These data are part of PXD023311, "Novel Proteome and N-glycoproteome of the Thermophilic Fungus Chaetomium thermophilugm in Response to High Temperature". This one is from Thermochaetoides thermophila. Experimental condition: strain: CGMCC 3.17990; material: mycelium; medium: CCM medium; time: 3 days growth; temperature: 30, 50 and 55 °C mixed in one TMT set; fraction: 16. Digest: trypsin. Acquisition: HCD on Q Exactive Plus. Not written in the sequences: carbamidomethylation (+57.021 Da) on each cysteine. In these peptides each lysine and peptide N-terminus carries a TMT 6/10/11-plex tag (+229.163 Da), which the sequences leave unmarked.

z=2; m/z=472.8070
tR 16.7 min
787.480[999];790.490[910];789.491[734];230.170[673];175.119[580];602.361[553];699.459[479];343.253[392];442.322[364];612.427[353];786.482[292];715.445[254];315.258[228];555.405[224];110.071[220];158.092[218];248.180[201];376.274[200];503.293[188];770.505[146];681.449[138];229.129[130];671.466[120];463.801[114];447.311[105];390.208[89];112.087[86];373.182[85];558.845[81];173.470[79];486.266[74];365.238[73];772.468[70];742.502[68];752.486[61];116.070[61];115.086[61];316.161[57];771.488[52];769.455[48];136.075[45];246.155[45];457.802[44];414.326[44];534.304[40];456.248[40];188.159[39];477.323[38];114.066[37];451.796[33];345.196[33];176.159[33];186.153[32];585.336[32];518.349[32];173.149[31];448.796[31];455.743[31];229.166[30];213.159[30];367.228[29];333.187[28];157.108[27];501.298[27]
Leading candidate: IVLGSAR, 0.70 / LVIGSAR, 0.25
The sequence fits with Ile and with Leu.
Observed mass: 943.599 Da
Annotation, assuming the first: 230.170 cleaved tag | 175.119 y1 | 602.361 y6 | 699.459 b5 | 343.253 b1 | 442.322 b2 | 612.427 b4 | 315.258 a1 | 555.405 b3 | 158.092 y1-NH3 | 503.293 y5 | 681.449 b5-H2O | 229.129 y2-NH3 | 671.466 a5 | 463.801 p-H2O++ | 390.208 y4 | 112.087 imm(R-NH3) | 373.182 y4-NH3 | 486.266 y5-NH3 | 752.486 b6-H2O | 316.161 y3-NH3 | 246.155 y2 | 414.326 a2 | 585.336 y6-NH3 | 213.159 int. VL | 333.187 y3 | 157.108 y1-H2O